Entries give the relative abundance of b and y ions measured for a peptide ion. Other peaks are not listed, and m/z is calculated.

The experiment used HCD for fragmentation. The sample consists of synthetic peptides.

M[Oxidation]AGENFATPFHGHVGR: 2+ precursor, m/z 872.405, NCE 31
175.119	5	y1
219.080	19	b2
232.140	18	y2
276.101	6	b3
331.209	12	y3
405.144	9	b4
453.738	6	y8++
468.268	9	y4
504.262	3	y9++
519.187	5	b5
525.289	33	y5
539.781	1	y10++
610.264	1	b11++
613.315	2	y11++
662.348	20	y6
666.255	7	b6
670.336	5	y12++
707.304	1	b13++
734.858	2	y13++
737.292	3	b7
763.368	7	y14++
798.887	4	y15++
809.417	6	y7
838.340	2	b8
906.469	100	y8
1007.517	35	y9
1078.554	36	y10
1219.520	2	b11
1225.623	14	y11
1276.542	1	b12
1339.665	12	y12
1413.600	1	b13
1468.708	3	y13
1512.669	1	b14
1525.729	5	y14
1569.690	1	b15
1596.767	1	y15

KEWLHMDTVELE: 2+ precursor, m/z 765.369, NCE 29
148.060	32	y1
258.145	3	b2
261.145	44	y2
390.187	6	y3
444.224	4	b3
470.721	6	b7++
489.255	1	y4
521.245	20	b8++
570.779	25	b9++
635.300	100	b10++
691.842	34	b11++
694.367	14	b5
825.408	8	b6
836.371	1	y7
940.435	7	b7
973.430	4	y8
1041.482	8	b8
1086.514	1	y9
1140.551	18	b9
1269.593	30	b10
1272.593	1	y10
1382.677	2	b11
1401.635	1	y11

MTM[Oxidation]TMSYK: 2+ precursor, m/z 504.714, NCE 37
147.113	64	y1
233.095	41	b2
310.176	68	y2
380.131	13	b3
397.208	100	y3
439.193	4	y7++
481.179	8	b4
528.249	52	y4
629.296	95	y5
776.332	44	y6
877.379	37	y7

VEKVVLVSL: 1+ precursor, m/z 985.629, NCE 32
219.134	4	y2
229.118	10	b2
357.213	35	b3
456.282	100	b4
555.350	65	b5
668.434	82	b6
757.518	4	y7
767.503	57	b7
854.535	13	b8

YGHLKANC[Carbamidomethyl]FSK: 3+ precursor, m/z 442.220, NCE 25
147.113	27	y1
221.092	15	b2
234.145	10	y2
335.687	7	b6++
358.151	19	b3
381.213	7	y3
392.709	6	b7++
427.713	16	y7++
471.235	11	b4
472.724	8	b8++
484.255	41	y8++
541.244	12	y4
552.785	62	y9++
581.295	100	y10++
589.774	19	b10++
655.287	10	y5
726.324	13	y6
854.419	6	y7
967.503	4	y8

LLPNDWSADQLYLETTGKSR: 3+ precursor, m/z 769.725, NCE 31
175.119	25	y1
227.175	25	b2
262.151	16	y2
325.185	11	y6++
389.706	8	y7++
390.246	4	y3
446.248	17	y8++
447.267	21	y4
527.780	19	y9++
548.315	30	y5
553.298	3	b5
584.322	5	y10++
648.351	13	y11++
649.363	67	y6
705.865	20	y12++
741.383	32	y13++
778.405	86	y7
784.899	59	y14++
877.939	33	y15++
891.489	100	y8
935.453	43	y16++
992.474	33	y17++
1041.000	64	y18++
1054.553	87	y9
1167.637	27	y10
1295.695	16	y11
1410.722	9	y12
1481.759	8	y13
1568.792	15	y14